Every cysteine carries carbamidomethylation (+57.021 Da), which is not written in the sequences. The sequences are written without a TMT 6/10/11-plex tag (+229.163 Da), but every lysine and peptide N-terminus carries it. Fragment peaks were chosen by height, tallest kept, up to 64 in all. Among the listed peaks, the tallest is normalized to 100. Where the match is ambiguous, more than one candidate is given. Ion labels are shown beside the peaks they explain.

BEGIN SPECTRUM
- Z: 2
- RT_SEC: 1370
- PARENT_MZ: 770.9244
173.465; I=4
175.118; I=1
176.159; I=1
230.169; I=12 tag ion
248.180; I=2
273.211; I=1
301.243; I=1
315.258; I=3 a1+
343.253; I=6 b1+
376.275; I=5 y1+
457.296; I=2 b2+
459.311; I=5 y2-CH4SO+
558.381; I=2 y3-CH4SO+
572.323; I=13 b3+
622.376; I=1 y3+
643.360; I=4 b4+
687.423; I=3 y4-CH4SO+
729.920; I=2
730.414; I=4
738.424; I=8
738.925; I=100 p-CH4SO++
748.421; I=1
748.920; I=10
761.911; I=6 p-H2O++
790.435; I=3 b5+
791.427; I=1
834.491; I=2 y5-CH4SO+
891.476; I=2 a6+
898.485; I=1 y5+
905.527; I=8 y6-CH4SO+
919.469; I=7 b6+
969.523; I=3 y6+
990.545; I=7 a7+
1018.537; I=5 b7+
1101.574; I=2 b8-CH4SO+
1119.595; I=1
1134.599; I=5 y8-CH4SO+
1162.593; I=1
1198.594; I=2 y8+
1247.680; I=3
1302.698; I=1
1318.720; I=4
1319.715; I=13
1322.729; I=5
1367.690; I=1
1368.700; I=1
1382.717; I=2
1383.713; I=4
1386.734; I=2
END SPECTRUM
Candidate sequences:
1) INDAFEVM[Oxidation]K [confident]
PTMs: oxidation on M8
Molecular formula: C63[13C]8H115N13[15N]2O20S
Monoisotopic mass: 1539.8373 Da
Mass error: -2.0 ppm
Bonds covered: 8 of 8
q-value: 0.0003
Protein match: S-(hydroxymethyl)glutathione dehydrogenase (CTHT_0052630, G0SDQ6)
Stretches of unproven order: none

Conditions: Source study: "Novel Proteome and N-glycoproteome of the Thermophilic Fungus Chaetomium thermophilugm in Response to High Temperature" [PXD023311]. The sample was prepared from Thermochaetoides thermophila. Conditions of this sample: strain: CGMCC 3.17990; material: mycelium; medium: CCM medium; time: 3 days growth; temperature: 30, 50 and 55 °C mixed in one TMT set; fraction: 18. The proteins were cleaved with trypsin. The measurements used Q Exactive Plus as the mass spectrometer and HCD for fragmentation.